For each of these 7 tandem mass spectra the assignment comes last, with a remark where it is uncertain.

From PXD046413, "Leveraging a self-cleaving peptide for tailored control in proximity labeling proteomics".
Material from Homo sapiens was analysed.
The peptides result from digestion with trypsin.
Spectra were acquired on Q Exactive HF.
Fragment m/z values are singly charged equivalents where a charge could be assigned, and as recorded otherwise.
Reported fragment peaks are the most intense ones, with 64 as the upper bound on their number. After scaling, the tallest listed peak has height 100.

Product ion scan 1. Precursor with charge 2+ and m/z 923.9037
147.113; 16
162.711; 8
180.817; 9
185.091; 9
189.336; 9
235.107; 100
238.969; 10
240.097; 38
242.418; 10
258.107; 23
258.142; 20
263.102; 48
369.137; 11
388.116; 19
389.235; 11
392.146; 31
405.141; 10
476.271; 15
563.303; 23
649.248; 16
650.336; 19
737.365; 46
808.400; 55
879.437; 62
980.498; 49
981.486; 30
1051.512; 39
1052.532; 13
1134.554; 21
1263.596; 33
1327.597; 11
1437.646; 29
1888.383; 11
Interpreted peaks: 147.11 [y1], 235.11 [a2], 240.10 [internal EQ-H2O], 258.11 [internal EQ], 258.14 [y2-H2O], 263.10 [b2], 389.24 [y3], 392.15 [b3], 405.14 [internal QEM[Oxidation]], 476.27 [y4], 563.30 [y5], 649.25 [b5], 650.34 [y6], 737.37 [y7], 808.40 [y8], 879.44 [y9], 980.50 [y10], 1051.51 [y11], 1134.55 [y12-CH4SO], 1263.60 [y13-CH4SO], 1327.60 [y13], 1437.65 [y14-H2O]
Peptide: DFEQEM[Oxidation]ATAASSSSLEK 99%
Share of listed intensity explained: 84%

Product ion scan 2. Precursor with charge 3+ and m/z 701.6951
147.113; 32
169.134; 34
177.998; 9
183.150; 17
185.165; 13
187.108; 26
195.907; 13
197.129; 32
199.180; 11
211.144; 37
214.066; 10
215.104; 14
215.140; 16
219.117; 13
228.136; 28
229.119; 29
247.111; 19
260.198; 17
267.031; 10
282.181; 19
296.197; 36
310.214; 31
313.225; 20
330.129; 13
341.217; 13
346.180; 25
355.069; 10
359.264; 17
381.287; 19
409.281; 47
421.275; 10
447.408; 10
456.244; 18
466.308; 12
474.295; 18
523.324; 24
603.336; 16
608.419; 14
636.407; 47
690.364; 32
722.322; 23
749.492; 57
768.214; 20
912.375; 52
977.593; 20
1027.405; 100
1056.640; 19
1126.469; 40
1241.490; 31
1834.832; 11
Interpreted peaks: 147.11 [y1], 169.13 [internal PV-CO], 183.15 [a2], 187.11 [internal DV-CO], 197.13 [internal PV], 211.14 [b2], 215.10 [internal DV], 228.14 [internal IGG], 229.12 [internal LD], 260.20 [y2], 296.20 [internal PVV], 310.21 [b3], 330.13 [internal DVD], 341.22 [internal IGGL], 359.26 [y3], 381.29 [a4], 409.28 [b4], 474.30 [y4], 523.32 [internal PVVIGG], 603.34 [y5], 636.41 [b7], 690.36 [y6], 749.49 [b8], 912.38 [y7], 977.59 [b10], 1027.41 [y8], 1126.47 [y9], 1241.49 [y10]
Peptide: LPVVIGGLLDVDC[+119.0041]SEDVIK 40%

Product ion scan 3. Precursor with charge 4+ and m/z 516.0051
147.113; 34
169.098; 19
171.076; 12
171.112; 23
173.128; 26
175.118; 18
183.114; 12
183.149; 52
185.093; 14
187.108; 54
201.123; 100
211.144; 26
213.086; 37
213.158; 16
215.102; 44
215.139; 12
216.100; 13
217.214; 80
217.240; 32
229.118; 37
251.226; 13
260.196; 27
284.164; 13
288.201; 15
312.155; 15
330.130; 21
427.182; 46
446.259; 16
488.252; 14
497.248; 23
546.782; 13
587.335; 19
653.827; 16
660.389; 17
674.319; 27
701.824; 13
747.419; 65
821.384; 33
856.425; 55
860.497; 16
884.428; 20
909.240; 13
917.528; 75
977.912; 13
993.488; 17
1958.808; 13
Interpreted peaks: 147.11 [y1], 187.11 [a2], 215.10 [b2], 260.20 [y2], 312.16 [internal PDV], 330.13 [internal DVD], 427.18 [internal PDVD], 497.25 [y8^2+], 546.78 [y9^2+], 587.34 [y4], 653.83 [y11^2+], 856.43 [y7], 993.49 [y8]
Peptide: VDINTPDVDVHGPDW[Trp->Kynurenin]HLK 40%

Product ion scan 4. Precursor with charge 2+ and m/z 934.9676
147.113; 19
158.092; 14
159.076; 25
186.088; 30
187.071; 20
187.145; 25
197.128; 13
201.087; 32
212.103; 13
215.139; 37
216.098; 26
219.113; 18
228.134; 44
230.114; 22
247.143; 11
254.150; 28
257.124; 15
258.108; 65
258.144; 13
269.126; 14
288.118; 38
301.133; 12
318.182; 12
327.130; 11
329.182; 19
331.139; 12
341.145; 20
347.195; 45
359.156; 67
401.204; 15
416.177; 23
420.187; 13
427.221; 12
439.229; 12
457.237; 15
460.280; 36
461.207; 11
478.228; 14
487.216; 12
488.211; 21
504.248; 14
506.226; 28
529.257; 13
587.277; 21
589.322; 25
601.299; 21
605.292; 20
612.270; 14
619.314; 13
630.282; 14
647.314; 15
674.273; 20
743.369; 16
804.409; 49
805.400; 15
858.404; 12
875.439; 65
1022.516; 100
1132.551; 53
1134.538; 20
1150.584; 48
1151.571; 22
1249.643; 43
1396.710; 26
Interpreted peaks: 147.11 [y1], 159.08 [internal TG], 187.07 [internal GE], 187.15 [a2], 197.13 [b2-H2O], 201.09 [internal EA], 215.14 [b2], 216.10 [internal SQ], 219.11 [internal AF], 228.13 [internal VQ], 230.11 [internal QE-CO], 247.14 [internal FV], 254.15 [b3-H2O], 258.11 [internal QE], 258.14 [y2-H2O], 288.12 [internal TGE], 318.18 [internal AFV], 329.18 [y3-H2O], 347.20 [y3], 359.16 [internal TGEA], 401.20 [b4], 416.18 [internal ASQE], 460.28 [y4], 589.32 [y5], 601.30 [b6-H2O], 619.31 [b6], 804.41 [y7], 875.44 [y8], 1022.52 [y9], 1132.55 [y10-H2O], 1134.54 [b11-NH3], 1150.58 [y10], 1151.57 [b11], 1249.64 [y11], 1396.71 [y12]
Peptide: ITGEAFVQFASQELAEK picked at isotope +1 85%
Share of listed intensity explained: 72%

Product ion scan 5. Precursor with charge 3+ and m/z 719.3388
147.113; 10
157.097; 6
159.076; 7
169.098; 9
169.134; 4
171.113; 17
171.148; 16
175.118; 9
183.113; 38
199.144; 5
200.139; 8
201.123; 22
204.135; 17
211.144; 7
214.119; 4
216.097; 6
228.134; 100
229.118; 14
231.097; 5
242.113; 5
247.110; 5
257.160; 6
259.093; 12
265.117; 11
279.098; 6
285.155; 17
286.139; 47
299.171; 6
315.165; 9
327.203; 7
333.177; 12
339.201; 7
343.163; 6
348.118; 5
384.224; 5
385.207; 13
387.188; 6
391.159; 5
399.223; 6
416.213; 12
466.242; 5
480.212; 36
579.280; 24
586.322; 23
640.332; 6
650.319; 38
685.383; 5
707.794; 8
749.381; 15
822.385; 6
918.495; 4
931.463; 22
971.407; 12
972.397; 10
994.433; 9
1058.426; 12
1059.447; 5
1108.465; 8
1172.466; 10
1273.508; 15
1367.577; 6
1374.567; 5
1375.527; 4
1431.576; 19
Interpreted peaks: 147.11 [y1], 157.10 [internal VG], 159.08 [internal GT], 171.11 [internal AV], 171.15 [internal VV-CO], 199.14 [internal VV], 200.14 [a3], 201.12 [internal ID-CO], 204.14 [y2], 216.10 [internal TN], 228.13 [b3], 229.12 [internal ID], 247.11 [internal VM[+15.9949]], 286.14 [internal GID], 315.17 [y3-H2O], 327.20 [b4], 333.18 [y3], 384.22 [b5], 385.21 [internal VGID], 387.19 [internal DLGT], 399.22 [internal GIDL], 416.21 [y4-CH4SO], 480.21 [y4], 579.28 [y5], 586.32 [y6-CH4SO], 650.32 [y6], 685.38 [y7-CH4SO], 707.79 [y13-NH3^2+], 749.38 [y7], 971.41 [y8], 994.43 [y9-CH4SO], 1058.43 [y9], 1172.47 [y10], 1273.51 [y11], 1374.57 [y12], 1431.58 [y13]
Peptide: GAVVGIDLGTTNSC[+119.0041]VAVM[+15.9949]EGK 40%

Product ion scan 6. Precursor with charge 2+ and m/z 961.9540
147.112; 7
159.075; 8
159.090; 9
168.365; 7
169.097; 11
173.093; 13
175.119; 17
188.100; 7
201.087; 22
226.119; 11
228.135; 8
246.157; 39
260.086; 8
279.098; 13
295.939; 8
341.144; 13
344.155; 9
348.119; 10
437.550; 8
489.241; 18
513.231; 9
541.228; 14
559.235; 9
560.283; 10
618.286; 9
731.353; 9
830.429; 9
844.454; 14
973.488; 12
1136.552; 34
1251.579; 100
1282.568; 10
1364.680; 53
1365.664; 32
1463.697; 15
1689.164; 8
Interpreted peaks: nothing assigned
Peptide: no confident match

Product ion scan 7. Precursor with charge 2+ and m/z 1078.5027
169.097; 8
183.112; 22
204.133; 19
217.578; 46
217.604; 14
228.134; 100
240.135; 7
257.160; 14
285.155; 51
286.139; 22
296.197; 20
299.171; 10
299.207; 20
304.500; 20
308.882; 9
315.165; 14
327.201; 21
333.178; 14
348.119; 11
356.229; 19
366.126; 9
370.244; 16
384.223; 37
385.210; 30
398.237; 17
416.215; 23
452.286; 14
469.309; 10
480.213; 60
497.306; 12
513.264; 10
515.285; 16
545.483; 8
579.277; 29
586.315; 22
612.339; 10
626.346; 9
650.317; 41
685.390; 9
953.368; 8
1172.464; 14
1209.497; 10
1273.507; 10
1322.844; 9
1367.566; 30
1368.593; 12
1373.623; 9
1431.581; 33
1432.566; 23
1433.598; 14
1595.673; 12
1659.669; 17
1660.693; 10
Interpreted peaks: 204.13 [y2], 228.13 [b3], 286.14 [internal GID], 299.21 [a4], 315.17 [y3-H2O], 327.20 [b4], 333.18 [y3], 356.23 [a5], 384.22 [b5], 385.21 [internal VGID], 416.22 [y4-CH4SO], 469.31 [a6], 480.21 [y4], 497.31 [b6], 579.28 [y5], 586.32 [y6-CH4SO], 612.34 [b7], 650.32 [y6], 1172.46 [y10], 1273.51 [y11], 1431.58 [y13]
Peptide: GAVVGIDLGTTNSC[+119.0041]VAVM[+15.9949]EGK 35%